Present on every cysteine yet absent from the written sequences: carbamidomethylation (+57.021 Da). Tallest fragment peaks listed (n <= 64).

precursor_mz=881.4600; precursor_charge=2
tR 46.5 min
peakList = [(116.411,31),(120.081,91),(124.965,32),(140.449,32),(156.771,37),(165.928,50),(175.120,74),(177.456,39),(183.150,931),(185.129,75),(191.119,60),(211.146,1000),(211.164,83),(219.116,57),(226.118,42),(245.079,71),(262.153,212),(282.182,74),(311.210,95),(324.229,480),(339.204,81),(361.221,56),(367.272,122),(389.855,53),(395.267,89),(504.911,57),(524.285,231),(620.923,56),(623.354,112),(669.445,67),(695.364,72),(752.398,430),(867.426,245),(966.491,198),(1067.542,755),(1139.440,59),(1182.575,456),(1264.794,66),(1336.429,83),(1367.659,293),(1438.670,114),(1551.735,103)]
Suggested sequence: PLLAGQN[Deamidated]TVDEVYVSR, 0.99
Modifications: deamidation on N7
Calculated monoisotopic mass: 1760.8945 Da
Precursor error: +6.2 ppm
Explained intensity: 79%
Assigned peaks: 175.120 -> y1 +R, 262.153 -> y2 +S, 361.221 -> y3 +V, 524.285 -> y4 +Y, 623.354 -> y5 +V, 752.398 -> y6 +E, 867.426 -> y7 +D, 966.491 -> y8 +V, 1067.542 -> y9 +T, 1182.575 -> y10 +N[Deamidated], 1367.659 -> y12 +GQ, 211.146 -> b2 +PL, 324.229 -> b3 +L, 395.267 -> b4 +A, 183.150 -> a2, 367.272 -> a4, 185.129 -> internal LA, 245.079 -> internal DE

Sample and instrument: The sample is from Homo sapiens. For these spectra the fragmentation method was HCD.